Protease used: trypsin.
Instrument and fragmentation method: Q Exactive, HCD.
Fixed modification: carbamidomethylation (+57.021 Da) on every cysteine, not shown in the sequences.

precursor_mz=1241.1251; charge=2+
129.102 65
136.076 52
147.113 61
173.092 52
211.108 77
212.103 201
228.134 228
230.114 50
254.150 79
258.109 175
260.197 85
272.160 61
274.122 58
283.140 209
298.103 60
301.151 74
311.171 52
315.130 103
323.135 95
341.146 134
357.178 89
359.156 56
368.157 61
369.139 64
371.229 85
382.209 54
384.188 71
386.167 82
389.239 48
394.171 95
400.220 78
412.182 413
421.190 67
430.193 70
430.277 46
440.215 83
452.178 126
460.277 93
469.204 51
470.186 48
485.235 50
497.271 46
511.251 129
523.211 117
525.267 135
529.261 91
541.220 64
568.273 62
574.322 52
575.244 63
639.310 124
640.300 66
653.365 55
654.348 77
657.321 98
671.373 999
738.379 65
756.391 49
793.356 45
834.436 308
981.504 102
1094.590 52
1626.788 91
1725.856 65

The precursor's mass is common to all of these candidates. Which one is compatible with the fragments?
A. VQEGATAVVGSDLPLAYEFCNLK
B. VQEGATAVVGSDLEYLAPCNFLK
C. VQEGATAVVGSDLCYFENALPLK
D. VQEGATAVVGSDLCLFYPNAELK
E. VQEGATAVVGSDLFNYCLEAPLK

D (VQEGATAVVGSDLCLFYPNAELK).

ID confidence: 99%
Assignments: 129.102 y1-H2O, 136.076 imm. Y, 147.113 y1, 173.092 internal AT, 211.108 b2-NH3, 212.103 internal PN, 228.134 b2, 230.114 internal GAT, 254.150 internal TAV-H2O, 258.109 internal QE, 260.197 y2, 272.160 internal TAV, 274.122 internal LC, 283.140 internal PNA, 301.151 internal GATA, 315.130 internal QEG, 357.178 b3, 359.156 internal EGAT, 371.229 y3-H2O, 386.167 internal QEGA, 389.239 y3, 412.182 internal PNAE, 421.190 internal CLF, 460.277 y4, 485.235 b5, 525.267 internal PNAEL, 568.273 b6-H2O, 574.322 y5, 639.310 b7-H2O, 640.300 b7-NH3, 653.365 y6-H2O, 654.348 y6-NH3, 657.321 b7, 671.373 y6, 738.379 b8-H2O, 756.391 b8, 834.436 y7, 981.504 y8, 1094.590 y9, 1626.788 y14, 1725.856 y15